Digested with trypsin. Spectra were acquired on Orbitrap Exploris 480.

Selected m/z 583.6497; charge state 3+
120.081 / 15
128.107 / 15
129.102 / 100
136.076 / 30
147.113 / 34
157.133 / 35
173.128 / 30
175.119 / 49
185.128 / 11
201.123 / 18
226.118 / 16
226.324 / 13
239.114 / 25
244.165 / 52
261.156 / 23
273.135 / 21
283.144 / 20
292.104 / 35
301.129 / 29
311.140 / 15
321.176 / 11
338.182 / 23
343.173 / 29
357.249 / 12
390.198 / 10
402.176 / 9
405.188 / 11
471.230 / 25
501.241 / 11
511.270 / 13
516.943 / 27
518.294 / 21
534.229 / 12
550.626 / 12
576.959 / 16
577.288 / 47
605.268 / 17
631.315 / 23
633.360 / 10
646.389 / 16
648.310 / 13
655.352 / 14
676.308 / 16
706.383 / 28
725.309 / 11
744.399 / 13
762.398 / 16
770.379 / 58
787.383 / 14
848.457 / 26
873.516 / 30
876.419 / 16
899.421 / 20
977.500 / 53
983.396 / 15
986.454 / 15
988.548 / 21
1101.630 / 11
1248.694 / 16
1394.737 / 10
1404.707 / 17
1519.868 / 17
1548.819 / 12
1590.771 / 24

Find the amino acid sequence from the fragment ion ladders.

The uncharged mass of the precursor at m/z 583.6497 (3+) is 1747.927 Da.

y ions read from the C-terminal end; the starting point is water plus a proton (19.018):
y1 147.113: +128.095 = K
y2 261.156: +114.043 = N
y3 390.198: +129.042 = E
y4 518.294: +128.096 = K
y5 646.389: +128.095 = K
y7 873.516: +227.127 = perhaps A + R, or L/I + N, or Q + V (order unknown)
y8 988.548: +115.032 = D
y9 1101.630: +113.082 = L/I
y10 1248.694: +147.064 = F
y12 1548.819: +300.125 = perhaps H + Y, or N + W (order unknown)
Last y ion to MH+: 200.12 = perhaps L/I + S, or T + V (order unknown)

We read the b series from the N-terminus, starting from a proton (1.007):
b2 201.123: +200.116 = perhaps L/I + S, or T + V (order unknown)
b3 338.182: +137.059 = H
b4 501.241: +163.059 = Y
b5 648.310: +147.069 = F
b7 876.419: +228.109 = perhaps D + L/I, or E + V, or M + P (order unknown)

These singly charged ions give only part of the sequence: [200.116]HYFLD[227.127]KKENK. Any L could be I.

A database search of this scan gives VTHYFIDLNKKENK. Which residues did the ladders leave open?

200.116: VT, 200.116 by calculation
227.127: LN, 227.127 by calculation
Its calculated mass is 1747.926 Da, and the precursor gives 1747.927.

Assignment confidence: firm
Identified fragments: 120.08: imm F | 129.10: y1-18 | 136.08: imm Y | 147.11: y1 | 173.13: a2 | 201.12: b2 | 261.16: y2 | 338.18: b3 | 390.20: y3 | 402.18: internal-THY | 501.24: b4 | 516.94: y12^3+ | 518.29: y4 | 550.63: y13^3+ | 646.39: y5 | 648.31: b5 | 706.38: y11^2+ | 873.52: y7 | 876.42: b7 | 988.55: y8 | 1101.63: y9 | 1248.69: y10 | 1394.74: y11-17 | 1548.82: y12
Looks chimeric with: RADQLADESLESTRR, 3+, precursor 582.96. Ions: 175.12: y1 | 343.17: b3 | 471.23: b4 | 655.35: b6 | 770.38: b7 | 848.46: y7 | 899.42: b8 | 977.50: y8 | 986.45: b9 | 1404.71: y12 | 1590.77: y14